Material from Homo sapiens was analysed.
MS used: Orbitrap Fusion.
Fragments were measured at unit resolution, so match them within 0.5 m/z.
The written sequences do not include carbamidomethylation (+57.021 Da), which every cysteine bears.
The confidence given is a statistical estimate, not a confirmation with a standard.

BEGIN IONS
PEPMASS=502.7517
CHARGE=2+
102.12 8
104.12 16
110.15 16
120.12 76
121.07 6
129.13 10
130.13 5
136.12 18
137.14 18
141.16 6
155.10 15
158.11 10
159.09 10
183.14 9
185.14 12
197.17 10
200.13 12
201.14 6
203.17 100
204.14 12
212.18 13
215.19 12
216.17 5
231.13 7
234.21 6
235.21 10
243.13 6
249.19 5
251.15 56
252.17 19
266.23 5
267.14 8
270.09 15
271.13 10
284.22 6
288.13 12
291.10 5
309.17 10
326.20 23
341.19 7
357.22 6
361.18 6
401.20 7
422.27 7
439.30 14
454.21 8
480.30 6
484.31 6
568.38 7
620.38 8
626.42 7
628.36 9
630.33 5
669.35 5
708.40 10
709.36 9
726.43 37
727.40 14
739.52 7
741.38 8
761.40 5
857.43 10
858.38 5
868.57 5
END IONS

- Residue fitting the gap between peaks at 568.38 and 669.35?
  Observed difference: 100.97. Matching residue: threonine (T). Residue mass: 101.05.

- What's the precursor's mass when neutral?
  Taking the proton mass 1.00728 off the m/z and then multiplying by 2 gives 1003.489 Da.

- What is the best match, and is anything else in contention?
  FMGTELNGK[Label:13C(6)15N(2)]
Reliability: 0.99
Could also be: none

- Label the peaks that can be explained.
  104.12 imm M
137.14 y1-H2O
155.10 y1
212.18 y2
251.15 a2
309.17 y3-NH3
326.20 y3
422.27 y4-NH3
439.30 y4
568.38 y5
669.35 y6
708.40 y7-H2O
726.43 y7
727.40 y7 M+1
857.43 y8
858.38 y8 M+1